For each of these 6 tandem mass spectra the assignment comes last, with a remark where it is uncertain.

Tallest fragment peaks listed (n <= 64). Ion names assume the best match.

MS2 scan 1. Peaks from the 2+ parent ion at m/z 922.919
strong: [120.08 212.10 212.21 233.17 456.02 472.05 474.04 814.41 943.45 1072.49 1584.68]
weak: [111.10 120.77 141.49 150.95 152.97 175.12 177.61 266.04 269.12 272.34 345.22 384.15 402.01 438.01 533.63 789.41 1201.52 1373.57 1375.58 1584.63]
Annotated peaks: 175.12 y1, 345.22 y3, 814.41 y7, 943.45 y8, 1072.49 y9, 1201.52 y10, 1373.57 y12, 1584.68 y14, 233.17 a2, 384.15 PNGD internal, 120.08 Imm-F
Peptide call: IFPNGDEEEPNEEGLR
Posterior probability: 0.99
Modified residues: none; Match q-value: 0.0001; Protein's organism: Bacillus subtilis; Neutral mass: 1843.823 Da; Stretches of unproven order: I1-F2, P3-N4, G5-D6, P10-E13, G14-L15

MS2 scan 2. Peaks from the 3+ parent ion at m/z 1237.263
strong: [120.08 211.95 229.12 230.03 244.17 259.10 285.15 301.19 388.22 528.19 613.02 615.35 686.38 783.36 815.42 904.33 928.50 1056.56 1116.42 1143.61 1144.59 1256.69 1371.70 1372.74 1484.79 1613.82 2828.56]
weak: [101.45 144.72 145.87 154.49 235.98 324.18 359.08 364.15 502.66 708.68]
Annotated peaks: 244.17 y2, 301.19 y3, 388.22 y4, 615.35 y6, 686.38 y7, 815.42 y8, 928.50 y9, 1056.56 y10, 1143.61 y11, 1256.69 y12, 1371.70 y13, 1484.79 y14, 1613.82 y15, 259.10 b3, 783.36 b7, 229.12 VE internal, 364.15 FTD internal, 528.19 PDAED internal, 120.08 Imm-F
Peptide call: SNGLFYTPDAEDPQFTDVVEIDLSQIEANLSGPK
Posterior probability: 0.90
Modified residues: none; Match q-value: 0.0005; Protein's organism: Bacillus subtilis; Neutral mass: 3708.767 Da; Stretches of unproven order: S1-G3, L4-T7, P8-V19, N29-L30, P33-K34

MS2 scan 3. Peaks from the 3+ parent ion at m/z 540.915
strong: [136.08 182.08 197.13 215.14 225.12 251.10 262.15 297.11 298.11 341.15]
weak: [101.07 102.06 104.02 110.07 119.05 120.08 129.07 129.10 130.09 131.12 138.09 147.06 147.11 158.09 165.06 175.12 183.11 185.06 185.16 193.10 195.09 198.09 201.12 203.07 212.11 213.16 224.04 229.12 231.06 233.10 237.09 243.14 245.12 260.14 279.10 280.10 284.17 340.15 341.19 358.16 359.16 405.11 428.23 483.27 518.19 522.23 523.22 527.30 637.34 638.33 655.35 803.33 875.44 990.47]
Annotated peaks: 147.11 y1, 284.17 y2, 341.19 y3, 428.23 y4, 527.30 y5, 655.35 y6, 875.44 y8, 990.47 y9, 518.19 b4, 803.33 b7, 129.10 y1-H2O, 130.09 y1-NH3, 637.34 y6-H2O, 638.33 y6-NH3, 260.14 a2, 405.11 C[+71.0371]DD internal, 101.07 Imm-Q, 110.07 Imm-H, 136.08 Imm-Y
Peptide call: LC[+71.0371]DDLDGYQVSGHK
Posterior probability: 0.90
Protein's organism: Bacillus subtilis; Neutral mass: 1619.723 Da

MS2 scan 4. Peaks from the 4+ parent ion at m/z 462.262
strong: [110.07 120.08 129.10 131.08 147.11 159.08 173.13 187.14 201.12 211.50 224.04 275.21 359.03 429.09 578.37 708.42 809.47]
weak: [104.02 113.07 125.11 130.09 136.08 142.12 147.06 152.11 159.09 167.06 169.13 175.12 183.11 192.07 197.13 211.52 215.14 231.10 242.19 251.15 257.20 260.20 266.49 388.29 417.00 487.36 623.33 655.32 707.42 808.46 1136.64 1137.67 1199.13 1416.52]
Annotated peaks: 147.11 y1, 275.21 y2, 388.29 y3, 487.36 y4, 1136.64 y9, 159.08 b2, 129.10 y1-H2O, 130.09 y1-NH3, 257.20 y2-H2O, 131.08 a2, 110.07 Imm-H, 120.08 Imm-F
Peptide call: ASISTLHSFC[+71.0371]LQVLKK
Posterior probability: 0.90
Protein's organism: Bacillus subtilis; Neutral mass: 1845.019 Da

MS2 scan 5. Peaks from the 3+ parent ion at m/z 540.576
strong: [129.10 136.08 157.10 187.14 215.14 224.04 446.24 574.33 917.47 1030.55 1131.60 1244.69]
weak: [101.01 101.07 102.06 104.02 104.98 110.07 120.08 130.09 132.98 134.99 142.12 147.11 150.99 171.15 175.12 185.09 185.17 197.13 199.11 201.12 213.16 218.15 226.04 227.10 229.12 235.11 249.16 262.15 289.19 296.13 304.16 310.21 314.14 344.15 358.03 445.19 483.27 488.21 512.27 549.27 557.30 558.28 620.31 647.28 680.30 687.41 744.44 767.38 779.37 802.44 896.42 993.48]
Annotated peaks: 147.11 y1, 229.12 b3++, 680.30 b11++, 129.10 y1-H2O, 130.09 y1-NH3, 110.07 Imm-H, 136.08 Imm-Y
Peptide call: YHRSSC[+71.0371]GHSWSGGK
Posterior probability: 0.60
Neutral mass: 1618.706 Da

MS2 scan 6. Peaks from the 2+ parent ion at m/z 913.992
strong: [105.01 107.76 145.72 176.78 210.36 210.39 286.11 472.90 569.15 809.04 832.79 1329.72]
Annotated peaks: 1329.72 y11, 286.11 b3
Peptide call: NGNLVLVTHYDVQLNK
Posterior probability: 0.60
Neutral mass: 1825.969 Da

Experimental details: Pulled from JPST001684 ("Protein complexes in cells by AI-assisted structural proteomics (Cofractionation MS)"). The sample analysed here came from Bacillus subtilis subsp. subtilis str. 168. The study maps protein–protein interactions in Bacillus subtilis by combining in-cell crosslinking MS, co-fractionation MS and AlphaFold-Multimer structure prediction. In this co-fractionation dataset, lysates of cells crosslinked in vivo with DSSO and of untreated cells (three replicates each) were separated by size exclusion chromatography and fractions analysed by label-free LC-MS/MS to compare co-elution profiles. The enzyme used for digestion was trypsin. The measurements were made on Q Exactive.